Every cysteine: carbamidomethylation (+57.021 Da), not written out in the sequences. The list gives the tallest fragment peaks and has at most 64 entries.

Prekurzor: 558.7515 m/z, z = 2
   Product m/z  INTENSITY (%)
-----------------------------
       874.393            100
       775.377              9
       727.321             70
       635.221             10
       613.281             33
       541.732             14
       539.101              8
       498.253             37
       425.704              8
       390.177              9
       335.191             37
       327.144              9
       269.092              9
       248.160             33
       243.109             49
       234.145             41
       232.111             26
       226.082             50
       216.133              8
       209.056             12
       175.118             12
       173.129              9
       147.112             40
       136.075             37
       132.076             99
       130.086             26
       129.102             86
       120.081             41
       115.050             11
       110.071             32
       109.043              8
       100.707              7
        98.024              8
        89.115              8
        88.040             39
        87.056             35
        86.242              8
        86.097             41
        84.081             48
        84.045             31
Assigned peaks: 84.05 = Q-NH3 immonium, 84.08 = K-NH3 immonium, 87.06 = a1, 88.04 = D immonium, 120.08 = F immonium, 129.10 = y1-H2O, 130.09 = y1-NH3, 136.08 = Y immonium, 147.11 = y1, 216.13 = y2-H2O, 226.08 = b2-NH3, 234.15 = y2, 243.11 = b2, 335.19 = y3, 390.18 = b3, 498.25 = y4, 613.28 = y5, 727.32 = y6, 874.39 = y7
Ranked matches: {"NQFNDYTSK": "very strong"}
Modified residues: none; Elemental formula: C48H69N13O18; Calculated mass: 1115.4884 Da; Cleavages seen: 7 of 8; Residues whose order the peaks leave open: N1-Q2

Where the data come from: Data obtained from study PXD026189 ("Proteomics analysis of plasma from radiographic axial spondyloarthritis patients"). Derived from Homo sapiens. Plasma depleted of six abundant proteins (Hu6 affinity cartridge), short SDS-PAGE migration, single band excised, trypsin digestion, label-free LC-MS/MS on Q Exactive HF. Sample conditions: material: depleted plasma; time: baseline; treatment: none (pre-treatment); clinical group: axial spondyloarthritis, responder. Proteolytic enzyme: trypsin. MS instrument: Q Exactive HF.